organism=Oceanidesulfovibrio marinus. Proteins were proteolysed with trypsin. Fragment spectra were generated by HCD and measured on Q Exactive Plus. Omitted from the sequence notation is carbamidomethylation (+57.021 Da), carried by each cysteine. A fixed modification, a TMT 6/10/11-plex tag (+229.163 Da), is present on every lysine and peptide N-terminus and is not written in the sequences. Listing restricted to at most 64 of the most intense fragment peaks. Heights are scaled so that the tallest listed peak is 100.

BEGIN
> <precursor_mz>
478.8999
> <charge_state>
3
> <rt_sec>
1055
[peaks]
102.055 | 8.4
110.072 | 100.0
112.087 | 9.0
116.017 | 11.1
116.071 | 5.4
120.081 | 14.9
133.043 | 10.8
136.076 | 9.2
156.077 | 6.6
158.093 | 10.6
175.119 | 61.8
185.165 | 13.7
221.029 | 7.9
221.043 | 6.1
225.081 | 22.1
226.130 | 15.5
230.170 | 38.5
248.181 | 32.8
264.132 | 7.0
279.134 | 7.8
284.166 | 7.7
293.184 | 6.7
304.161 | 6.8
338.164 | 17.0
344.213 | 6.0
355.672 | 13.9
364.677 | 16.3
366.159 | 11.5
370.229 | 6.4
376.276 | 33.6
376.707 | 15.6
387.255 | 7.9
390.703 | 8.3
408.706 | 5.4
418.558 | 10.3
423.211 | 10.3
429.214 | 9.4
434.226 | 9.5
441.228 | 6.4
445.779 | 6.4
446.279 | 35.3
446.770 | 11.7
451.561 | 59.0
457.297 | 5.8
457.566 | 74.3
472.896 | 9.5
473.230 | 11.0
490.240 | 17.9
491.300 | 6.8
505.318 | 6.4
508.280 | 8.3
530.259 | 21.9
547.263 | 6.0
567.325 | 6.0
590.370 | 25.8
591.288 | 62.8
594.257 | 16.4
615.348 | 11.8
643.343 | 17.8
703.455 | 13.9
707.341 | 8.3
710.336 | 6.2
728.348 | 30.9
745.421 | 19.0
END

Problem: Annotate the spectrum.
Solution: y_1 +R (175.12); y_2 +E (304.16); y_3 +W (490.24); y_4 +T (591.29); y_5 +H (728.35); y_5(2+) (364.68); b_2 +GM(ox) (434.23); b_3 +C (594.26); b_4 +I (707.34); b_6(2+) +HT (473.23); y_1-NH3 (158.09); y_5-H2O (710.34); y_5-H2O(2+) (355.67); b_2-CH4SO (370.23); b_3-CH4SO (530.26); b_4-CH4SO (643.34); precursor-CH4SO(3+) (457.57); precursor-H2O(3+) (472.90); immonium E (102.06); immonium H (110.07); immonium R-NH3 (112.09); immonium C(cam) (133.04); whole tag (230.17)

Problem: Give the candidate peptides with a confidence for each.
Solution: GM(ox)CIHTWER, very strong, 99%

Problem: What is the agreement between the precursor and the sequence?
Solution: The mass error is +2.2 ppm, as the calculated m/z is 478.8988.